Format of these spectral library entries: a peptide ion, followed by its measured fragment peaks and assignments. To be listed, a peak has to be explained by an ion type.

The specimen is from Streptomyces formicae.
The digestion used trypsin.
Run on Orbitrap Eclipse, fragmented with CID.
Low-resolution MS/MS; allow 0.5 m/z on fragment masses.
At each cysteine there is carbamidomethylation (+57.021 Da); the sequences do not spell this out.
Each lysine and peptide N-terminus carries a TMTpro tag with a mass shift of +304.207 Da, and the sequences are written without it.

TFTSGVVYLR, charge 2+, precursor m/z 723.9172
	406.1: 17 "b1"
	434.2: 19 "y3-NH3"
	451.3: 24 "y3"
	533.3: 8 "y4-NH3"
	553.3: 20 "b2"
	654.5: 10 "b3"
	706.5: 13 "y6"
	714.9: 100 "precursor-H2O^2"
	793.4: 18 "y7"
	798.4: 29 "b5"
	894.4: 24 "y8"
	897.4: 62 "b6"
	996.5: 97 "b7"
	997.5: 21 "b7 iso1"
	1041.5: 81 "y9"
	1042.5: 17 "y9 iso1"
	1159.6: 41 "b8"
	1272.7: 66 "b9"
	1273.7: 17 "b9 iso1"
Estimated confidence: very high